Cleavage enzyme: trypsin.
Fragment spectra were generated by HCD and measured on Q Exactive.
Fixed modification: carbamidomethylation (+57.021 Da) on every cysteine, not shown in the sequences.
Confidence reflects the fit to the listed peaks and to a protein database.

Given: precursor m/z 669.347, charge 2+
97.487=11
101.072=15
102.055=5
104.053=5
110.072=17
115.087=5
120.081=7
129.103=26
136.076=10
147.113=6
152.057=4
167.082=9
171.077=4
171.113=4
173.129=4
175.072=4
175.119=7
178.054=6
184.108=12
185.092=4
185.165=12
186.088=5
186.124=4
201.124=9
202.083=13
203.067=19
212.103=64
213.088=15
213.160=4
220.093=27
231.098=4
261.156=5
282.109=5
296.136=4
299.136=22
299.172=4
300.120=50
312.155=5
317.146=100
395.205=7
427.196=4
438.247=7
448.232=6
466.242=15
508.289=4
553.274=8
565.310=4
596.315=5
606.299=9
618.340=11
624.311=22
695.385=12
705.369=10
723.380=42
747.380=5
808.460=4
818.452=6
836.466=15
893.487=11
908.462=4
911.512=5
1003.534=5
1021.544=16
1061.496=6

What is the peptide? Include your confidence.
GTGLHSAVLGQPNS - very high, 99%

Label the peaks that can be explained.
220.093 (y2); 317.146 (y3); 466.242 (b5); 553.274 (b6); 624.311 (b7); 723.380 (b8); 836.466 (b9); 893.487 (b10); 1021.544 (b11); 202.083 (y2-H2O); 203.067 (y2-NH3); 299.136 (y3-H2O); 300.120 (y3-NH3); 427.196 (y4-H2O); 448.232 (b5-H2O); 606.299 (b7-H2O); 705.369 (b8-H2O); 818.452 (b9-H2O); 1003.534 (b11-H2O); 438.247 (a5); 596.315 (a7); 695.385 (a8); 171.113 (int GL); 184.108 (int PN-CO); 185.165 (int VL-CO); 186.088 (int GQ); 212.103 (int PN); 213.160 (int VL); 296.136 (int HSA); 299.172 (int LGQ); 395.205 (int GLHS); 101.072 (Imm-Q); 110.072 (Imm-H)

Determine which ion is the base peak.
The peak at m/z 317.146 is y3: the last 3 residues (PNS), charge 1+.

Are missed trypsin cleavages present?
Zero missed sites.

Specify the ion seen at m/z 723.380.
m/z 723.380 is due to b8, that is, the first 8 residues (GTGLHSAV), charge 1+.

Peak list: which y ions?
y2 and y3.